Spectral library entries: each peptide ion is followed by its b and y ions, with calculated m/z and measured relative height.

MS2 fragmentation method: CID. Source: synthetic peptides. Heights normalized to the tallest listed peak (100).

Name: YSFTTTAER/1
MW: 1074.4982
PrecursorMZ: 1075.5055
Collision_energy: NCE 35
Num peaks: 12
304.162 6 y_2
375.199 45 y_3
476.246 75 y_4
499.219 32 b_4
577.294 68 y_5
600.266 19 b_5
678.342 85 y_6
701.314 22 b_6
772.351 18 b_7
825.410 100 y_7
901.394 20 b_8
912.442 25 y_8

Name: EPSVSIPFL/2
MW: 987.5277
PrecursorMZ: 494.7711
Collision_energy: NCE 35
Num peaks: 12
227.103 7 b_2
279.170 15 y_2
376.223 100 y_3
413.203 3 b_4
489.307 4 y_4
576.339 7 y_5
613.319 80 b_6
675.408 2 y_6
710.372 5 b_7
762.440 15 y_7
857.440 34 b_8
859.492 1 y_8

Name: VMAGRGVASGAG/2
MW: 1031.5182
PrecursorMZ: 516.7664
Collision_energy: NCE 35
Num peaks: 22
204.098 8 y_3
231.116 13 b_2
286.652 10 b_6^2+
291.130 21 y_4
302.153 5 b_3
362.167 33 y_5
371.705 2 b_8^2+
401.712 23 y_10^2+
415.221 7 b_9^2+
443.732 38 b_10^2+
461.235 4 y_6
467.232 17 y_11^2+
479.250 100 b_11^2+
572.297 4 b_6
671.366 60 b_7
674.358 4 y_8
731.379 16 y_9
742.403 54 b_8
802.417 72 y_10
829.435 25 b_9
886.456 11 b_10
933.457 4 y_11

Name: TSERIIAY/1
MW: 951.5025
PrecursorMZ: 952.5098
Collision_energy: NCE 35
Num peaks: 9
366.202 3 y_3
474.231 38 b_4
479.286 2 y_4
587.315 14 b_5
635.388 67 y_5
700.399 23 b_6
764.430 7 y_6
771.436 100 b_7
851.462 6 y_7

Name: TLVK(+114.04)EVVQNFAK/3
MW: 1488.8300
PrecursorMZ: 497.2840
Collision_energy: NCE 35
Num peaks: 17
215.139 14 b_2
314.207 3 b_3
353.698 5 y_6^2+
392.732 4 b_6^2+
403.232 2 y_7^2+
442.266 6 b_7^2+
467.753 2 y_8^2+
479.261 15 y_4
556.345 1 b_4
588.822 17 y_9^2+
607.320 13 y_5
638.356 100 y_10^2+
672.370 2 b_11^2+
685.388 2 b_5
694.898 4 y_11^2+
706.388 10 y_6
784.456 3 b_6

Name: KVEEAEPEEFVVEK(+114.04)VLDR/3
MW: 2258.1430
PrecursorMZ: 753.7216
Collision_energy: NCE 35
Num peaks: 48
228.171 2 b_2
243.632 4 b_4^2+
279.150 2 b_5^2+
290.146 46 y_2
343.671 2 b_6^2+
357.213 10 b_3
372.722 9 y_5^2+
392.198 1 b_7^2+
403.230 48 y_3
437.243 10 y_6^2+
456.719 7 b_8^2+
486.256 40 b_4
502.298 62 y_4
521.240 16 b_9^2+
536.311 19 y_8^2+
557.293 21 b_5
594.775 29 b_10^2+
609.846 12 y_9^2+
644.309 38 b_11^2+
674.367 15 y_10^2+
686.336 71 b_6
693.843 24 b_12^2+
738.888 24 y_11^2+
744.436 69 y_5
758.364 1 b_13^2+
783.388 5 b_7
787.415 42 y_12^2+
851.936 9 y_13^2+
873.479 86 y_6
879.433 14 b_14^2+
887.455 14 y_14^2+
912.431 14 b_8
928.967 27 b_15^2+
951.976 15 y_15^2+
972.547 100 y_7
985.509 61 b_16^2+
1016.497 48 y_16^2+
1041.474 39 b_9
1043.023 45 b_17^2+
1066.031 45 y_17^2+
1071.616 20 y_8
1188.542 37 b_10
1218.684 9 y_9
1287.610 40 b_11
1347.727 1 y_10
1386.679 20 b_12
1515.721 7 b_13
1573.822 5 y_12

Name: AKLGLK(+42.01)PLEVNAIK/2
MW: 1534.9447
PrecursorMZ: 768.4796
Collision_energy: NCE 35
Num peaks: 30
260.197 2 y_2
313.223 4 b_3
331.234 1 y_3
370.245 3 b_4
445.277 4 y_4
483.329 9 b_5
496.811 1 b_9^2+
527.319 3 y_9^2+
544.345 10 y_5
583.861 3 y_10^2+
603.366 3 b_11^2+
638.885 11 b_12^2+
653.434 50 b_6
668.914 21 y_12^2+
673.388 5 y_6
695.427 3 b_13^2+
732.961 7 y_13^2+
750.487 6 b_7
786.472 1 y_7
863.571 3 b_8
883.525 100 y_8
992.614 9 b_9
1053.630 32 y_9
1091.682 14 b_10
1166.714 6 y_10
1205.725 3 b_11
1223.736 27 y_11
1276.762 6 b_12
1336.820 10 y_12
1389.846 9 b_13

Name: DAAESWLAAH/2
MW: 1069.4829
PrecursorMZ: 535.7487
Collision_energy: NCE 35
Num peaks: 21
156.077 3 y_1
187.071 17 b_2
227.114 10 y_2
258.108 26 b_3
298.151 39 y_3
299.161 7 y_5^2+
342.677 2 y_6^2+
387.151 37 b_4
407.198 2 y_7^2+
411.235 35 y_4
442.717 29 y_8^2+
474.183 21 b_5
478.235 15 y_9^2+
597.314 39 y_5
660.262 17 b_6
684.346 100 y_6
773.346 30 b_7
813.389 59 y_7
844.384 14 b_8
884.426 43 y_8
915.421 5 b_9

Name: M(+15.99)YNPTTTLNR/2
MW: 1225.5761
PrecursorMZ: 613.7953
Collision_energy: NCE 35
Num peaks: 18
289.162 5 y_2
311.106 45 b_2
353.198 1 y_6^2+
402.246 9 y_3
425.149 42 b_3
458.746 5 y_8^2+
503.294 24 y_4
522.202 3 b_4
540.278 4 y_9^2+
604.341 94 y_5
705.389 4 y_6
724.297 5 b_6
802.442 100 y_7
825.345 3 b_7
916.485 34 y_8
938.429 5 b_8
1052.472 3 b_9
1079.548 2 y_9

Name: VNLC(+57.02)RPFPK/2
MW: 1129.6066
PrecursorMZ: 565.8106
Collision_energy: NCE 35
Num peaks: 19
214.119 19 b_2
244.166 34 y_2
327.203 6 b_3
370.697 2 b_6^2+
391.234 3 y_3
402.713 3 y_6^2+
444.231 11 b_7^2+
459.255 37 y_7^2+
488.287 73 y_4
492.758 18 b_8^2+
516.276 70 y_8^2+
643.334 22 b_5
644.388 19 y_5
740.387 4 b_6
804.419 39 y_6
887.456 100 b_7
917.503 37 y_7
984.508 2 b_8
1031.546 7 y_8

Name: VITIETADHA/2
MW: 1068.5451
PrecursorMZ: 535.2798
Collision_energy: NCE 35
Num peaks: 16
213.160 19 b_2
314.207 9 b_3
342.141 4 y_3
413.178 8 y_4
427.292 5 b_4
429.204 12 y_8^2+
485.746 2 y_9^2+
490.756 9 b_9^2+
514.226 15 y_5
556.334 4 b_5
643.268 27 y_6
657.382 4 b_6
728.419 11 b_7
756.352 15 y_7
857.400 100 y_8
970.484 1 y_9

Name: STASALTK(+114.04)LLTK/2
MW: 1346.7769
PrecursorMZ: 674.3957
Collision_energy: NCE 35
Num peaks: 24
248.160 28 y_2
260.124 2 b_3
347.156 6 b_4
361.245 24 y_3
418.193 7 b_5
465.803 4 y_7^2+
474.329 36 y_4
501.321 4 y_8^2+
531.277 10 b_6
544.837 17 y_9^2+
580.356 45 y_10^2+
601.343 1 b_11^2+
630.880 5 y_11^2+
632.325 9 b_7
716.466 48 y_5
817.514 100 y_6
874.463 17 b_8
930.598 72 y_7
987.547 24 b_9
1001.635 28 y_8
1088.667 23 y_9
1100.631 49 b_10
1159.704 11 y_10
1201.679 23 b_11

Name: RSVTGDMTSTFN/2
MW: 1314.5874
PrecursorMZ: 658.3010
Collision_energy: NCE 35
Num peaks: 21
244.140 2 b_2
280.129 37 y_2
343.209 15 b_3
381.177 15 y_3
424.700 15 b_8^2+
444.257 12 b_4
468.209 27 y_4
501.278 76 b_5
518.740 14 b_10^2+
569.257 80 y_5
592.274 63 b_11^2+
616.305 19 b_6
700.297 12 y_6
747.345 53 b_7
815.324 3 y_7
848.393 81 b_8
872.345 8 y_8
935.425 53 b_9
973.393 20 y_9
1036.473 100 b_10
1183.541 64 b_11

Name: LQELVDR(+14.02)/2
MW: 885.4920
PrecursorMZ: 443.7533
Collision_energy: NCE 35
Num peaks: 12
189.135 2 y_1
242.150 40 b_2
304.162 7 y_2
371.193 15 b_3
387.211 10 y_6^2+
403.230 14 y_3
484.277 5 b_4
516.314 22 y_4
583.345 5 b_5
645.357 100 y_5
698.372 3 b_6
773.415 1 y_6